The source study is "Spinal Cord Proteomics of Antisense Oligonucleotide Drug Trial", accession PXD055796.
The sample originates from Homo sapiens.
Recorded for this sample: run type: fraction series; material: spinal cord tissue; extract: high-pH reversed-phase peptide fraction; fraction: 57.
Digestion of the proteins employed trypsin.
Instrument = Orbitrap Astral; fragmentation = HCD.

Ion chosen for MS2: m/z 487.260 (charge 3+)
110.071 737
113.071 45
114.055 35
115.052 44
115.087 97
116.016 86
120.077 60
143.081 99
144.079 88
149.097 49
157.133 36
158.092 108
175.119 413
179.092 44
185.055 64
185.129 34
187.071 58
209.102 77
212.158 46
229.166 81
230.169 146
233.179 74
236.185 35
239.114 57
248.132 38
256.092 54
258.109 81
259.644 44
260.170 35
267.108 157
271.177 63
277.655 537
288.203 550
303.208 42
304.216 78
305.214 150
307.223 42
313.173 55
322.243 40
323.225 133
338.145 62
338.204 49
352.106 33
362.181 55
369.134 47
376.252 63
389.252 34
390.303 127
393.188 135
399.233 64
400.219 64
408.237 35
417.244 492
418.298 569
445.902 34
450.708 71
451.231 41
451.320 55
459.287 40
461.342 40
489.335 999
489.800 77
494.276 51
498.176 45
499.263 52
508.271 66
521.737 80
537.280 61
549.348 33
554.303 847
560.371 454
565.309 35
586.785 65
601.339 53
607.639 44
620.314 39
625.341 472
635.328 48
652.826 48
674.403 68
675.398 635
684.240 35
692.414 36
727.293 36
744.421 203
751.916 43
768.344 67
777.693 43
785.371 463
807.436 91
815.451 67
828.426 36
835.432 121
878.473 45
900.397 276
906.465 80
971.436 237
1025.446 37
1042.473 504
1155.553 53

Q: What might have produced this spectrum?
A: [TMTpro]-LAADC[Carbamidomethyl]AHELR - 99%

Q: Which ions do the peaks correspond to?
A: y1 = 175.119; y2 = 288.203; y3 = 417.244; y4 = 554.303; y4^2 = 277.655; y5 = 625.341; y5^2 = 313.173; y6 = 785.371; y6^2 = 393.188; y7 = 900.397; y8 = 971.436; y9 = 1042.473; y9^2 = 521.737; b1 = 418.298; b2 = 489.335; b3 = 560.371; b4 = 675.398; b5 = 835.432; b6 = 906.465; b8^2 = 586.785; y1-17 = 158.092; y2-17 = 271.177; y3-18 = 399.233; y3-17 = 400.219; y4-17 = 537.280; y6-17 = 768.344; y9-17 = 1025.446; a1 = 390.303; a2 = 461.342; a5 = 807.436; a6 = 878.473; internal AA-28 = 115.087; internal AA = 143.081; internal AD = 187.071; internal AH = 209.102; internal HE-28 = 239.114; internal AAD = 258.109; internal HE = 267.108; internal AHE = 338.145; internal C[Carbamidomethyl]AH = 369.134; internal AHEL = 451.231; internal C[Carbamidomethyl]AHE = 498.176; imm. H = 110.071; intact tag = 305.214